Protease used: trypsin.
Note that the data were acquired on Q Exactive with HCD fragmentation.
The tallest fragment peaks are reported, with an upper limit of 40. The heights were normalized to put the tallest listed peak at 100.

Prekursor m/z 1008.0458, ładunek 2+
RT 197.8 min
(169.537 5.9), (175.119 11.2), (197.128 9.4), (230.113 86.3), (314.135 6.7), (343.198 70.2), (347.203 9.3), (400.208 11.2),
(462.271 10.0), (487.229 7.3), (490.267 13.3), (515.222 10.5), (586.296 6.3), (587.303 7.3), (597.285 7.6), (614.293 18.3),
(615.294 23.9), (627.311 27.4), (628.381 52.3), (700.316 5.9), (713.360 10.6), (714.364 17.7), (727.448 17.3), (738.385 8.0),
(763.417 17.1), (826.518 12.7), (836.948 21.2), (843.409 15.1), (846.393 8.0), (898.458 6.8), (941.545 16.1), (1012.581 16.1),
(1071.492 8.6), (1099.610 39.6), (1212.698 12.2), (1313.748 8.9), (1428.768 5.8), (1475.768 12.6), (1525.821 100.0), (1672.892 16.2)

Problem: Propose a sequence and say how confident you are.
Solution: TQIFPDTLSADVVPALTAR, probability 0.99

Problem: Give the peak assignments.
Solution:
y1	175.12
internal VP	197.13
b2	230.11
internal PDT	314.14
b3	343.20
y3	347.20
y9-H2O 2+	462.27
b4	490.27
y6	628.38
y7	727.45
y15 2+	763.42
y8	826.52
y16 2+	836.95
b8-H2O	898.46
y9	941.55
y10	1012.58
y11	1099.61
y12	1212.70
y13	1313.75
y14	1428.77
y15	1525.82
y16	1672.89

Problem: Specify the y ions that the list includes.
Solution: y1, y3, y6, y7, y8, y9, y10, y11, y12, y13, y14, y15 and y16.